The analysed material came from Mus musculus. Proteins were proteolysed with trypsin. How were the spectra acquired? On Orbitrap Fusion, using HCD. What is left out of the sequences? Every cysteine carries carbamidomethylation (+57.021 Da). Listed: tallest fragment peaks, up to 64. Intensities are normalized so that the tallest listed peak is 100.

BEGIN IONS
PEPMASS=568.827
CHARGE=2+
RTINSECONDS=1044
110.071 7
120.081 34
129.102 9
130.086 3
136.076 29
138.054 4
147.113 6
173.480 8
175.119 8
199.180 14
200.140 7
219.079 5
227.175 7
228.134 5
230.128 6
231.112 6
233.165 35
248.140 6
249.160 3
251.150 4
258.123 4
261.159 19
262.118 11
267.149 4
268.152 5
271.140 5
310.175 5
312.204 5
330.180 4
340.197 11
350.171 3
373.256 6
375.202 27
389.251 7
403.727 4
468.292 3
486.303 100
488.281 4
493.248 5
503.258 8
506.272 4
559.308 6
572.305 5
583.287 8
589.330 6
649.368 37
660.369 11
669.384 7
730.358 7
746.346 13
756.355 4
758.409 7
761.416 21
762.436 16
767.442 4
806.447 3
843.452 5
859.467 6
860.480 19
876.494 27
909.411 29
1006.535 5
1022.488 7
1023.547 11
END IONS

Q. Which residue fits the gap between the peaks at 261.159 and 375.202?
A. The separation is 114.043, consistent with asparagine (N) at residue mass 114.043.

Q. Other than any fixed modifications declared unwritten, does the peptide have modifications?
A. Yes. On the peptide: a diglycine remnant of ubiquitin on K7.

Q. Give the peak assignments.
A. 147.113 = y1 | 389.251 = y2 | 486.303 = y3 | 649.368 = y4 | 876.494 = y6 | 261.159 = b2 | 375.202 = b3 | 129.102 = y1-H2O | 130.086 = y1-NH3 | 468.292 = y3-H2O | 859.467 = y6-NH3 | 1006.535 = y7-NH3 | 233.165 = a2 | 200.140 = internal NL-CO | 228.134 = internal NL | 262.118 = internal FN | 312.204 = internal PK[GG]-CO | 340.197 = internal PK[GG] | 503.258 = internal YPK[GG] | 120.081 = Imm-F | 136.076 = Imm-Y

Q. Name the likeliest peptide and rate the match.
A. IFNLYPK[GG]K (confidence 99%)

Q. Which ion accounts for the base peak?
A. At m/z 486.303 the ion is y3, which denotes the last 3 residues (PKK), charge 1+.

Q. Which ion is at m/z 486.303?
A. The peak at m/z 486.303 is assigned to y3, which represents the last 3 residues (PKK), charge 1+.

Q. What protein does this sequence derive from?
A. Dihydropyrimidinase (Dpys, Q9EQF5), residues 385 to 392.

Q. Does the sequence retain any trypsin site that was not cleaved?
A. No.